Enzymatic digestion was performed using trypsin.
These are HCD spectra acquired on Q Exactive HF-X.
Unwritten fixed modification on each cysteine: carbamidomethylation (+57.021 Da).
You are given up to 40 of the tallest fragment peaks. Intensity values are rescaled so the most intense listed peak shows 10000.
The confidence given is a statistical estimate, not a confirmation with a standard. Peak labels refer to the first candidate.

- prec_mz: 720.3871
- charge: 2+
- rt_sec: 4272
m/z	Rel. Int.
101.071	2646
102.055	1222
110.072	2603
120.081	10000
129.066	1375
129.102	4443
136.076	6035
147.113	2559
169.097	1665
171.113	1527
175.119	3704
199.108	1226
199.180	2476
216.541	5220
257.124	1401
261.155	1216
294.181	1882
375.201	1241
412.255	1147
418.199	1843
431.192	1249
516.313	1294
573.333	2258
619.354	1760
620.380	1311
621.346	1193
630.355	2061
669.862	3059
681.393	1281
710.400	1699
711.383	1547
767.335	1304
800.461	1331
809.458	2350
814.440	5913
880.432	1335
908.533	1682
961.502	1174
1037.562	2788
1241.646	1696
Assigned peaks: immonium F = 120.08, y1+ = 175.12, y12++ = 669.86, y9+ = 1037.56, immonium H = 110.07, y7+ = 809.46, y5+ = 573.33, y6+ = 710.40, y11+ = 1241.65, y8+ = 908.53, parent-H2O++ = 711.38, a2+ = 171.11, y4+ = 516.31, int PGFE = 431.19, b2+ = 199.11, immonium E = 102.06, y11++ = 621.35
Proposed peptides: {"TPGFEVVHGLLDR": 0.99}
Modifications: none; Elemental formula: C65H102N18O19; Mass error: +1.9 ppm; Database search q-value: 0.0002; Observed mass: 1438.760 Da